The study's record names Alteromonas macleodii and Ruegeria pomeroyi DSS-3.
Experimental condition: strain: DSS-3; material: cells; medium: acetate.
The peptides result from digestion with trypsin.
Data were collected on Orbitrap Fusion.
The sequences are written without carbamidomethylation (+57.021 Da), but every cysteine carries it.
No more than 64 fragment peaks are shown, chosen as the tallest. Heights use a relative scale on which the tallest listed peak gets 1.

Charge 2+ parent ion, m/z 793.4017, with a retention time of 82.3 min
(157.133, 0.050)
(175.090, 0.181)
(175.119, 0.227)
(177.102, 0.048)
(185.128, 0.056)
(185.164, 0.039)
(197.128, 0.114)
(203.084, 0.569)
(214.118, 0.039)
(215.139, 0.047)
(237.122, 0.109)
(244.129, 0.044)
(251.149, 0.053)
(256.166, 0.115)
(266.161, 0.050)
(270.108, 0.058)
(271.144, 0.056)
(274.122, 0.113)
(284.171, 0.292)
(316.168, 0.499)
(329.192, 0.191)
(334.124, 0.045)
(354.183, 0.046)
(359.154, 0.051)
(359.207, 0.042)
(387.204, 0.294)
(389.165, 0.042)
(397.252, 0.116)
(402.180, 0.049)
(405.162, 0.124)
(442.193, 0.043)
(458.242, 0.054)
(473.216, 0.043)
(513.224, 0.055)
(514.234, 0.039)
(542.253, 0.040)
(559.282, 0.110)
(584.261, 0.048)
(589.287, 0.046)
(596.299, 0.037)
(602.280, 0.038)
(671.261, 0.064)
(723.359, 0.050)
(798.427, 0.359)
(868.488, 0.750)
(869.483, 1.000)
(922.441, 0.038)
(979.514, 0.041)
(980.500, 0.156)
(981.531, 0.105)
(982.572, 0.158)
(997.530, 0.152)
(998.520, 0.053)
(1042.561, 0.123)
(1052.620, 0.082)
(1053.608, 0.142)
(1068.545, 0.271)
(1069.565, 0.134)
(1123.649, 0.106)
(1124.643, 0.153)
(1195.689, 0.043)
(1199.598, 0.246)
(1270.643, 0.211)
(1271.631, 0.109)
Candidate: MAIAMAQAGGMGVIHK
How sure: 99%
PTMs: none
Chemical formula: C67H116N20O18S3
Calculated monoisotopic mass: 1584.7939 Da
Explained intensity: 56%
Backbone bonds with an ion: 9 of 15
From protein: Inosine-5'-monophosphate dehydrogenase (guaB, Q5LRT5)
Stretches of unproven order: M1-A2, G9-V13, H15-K16
Assignments:
284.171 → y2
397.252 → y3
798.427 → y8
869.483 → y9
997.530 → y10
1068.545 → y11
1199.598 → y12
1270.643 → y13
203.084 → b2
316.168 → b3
387.204 → b4
589.287 → b6
266.161 → y2-H2O
980.500 → y10-NH3
175.090 → a2
359.207 → a4
157.133 → int AI-CO
185.128 → int AI
251.149 → int IH
256.166 → int AIA
274.122 → int AMA
402.180 → int AMAQ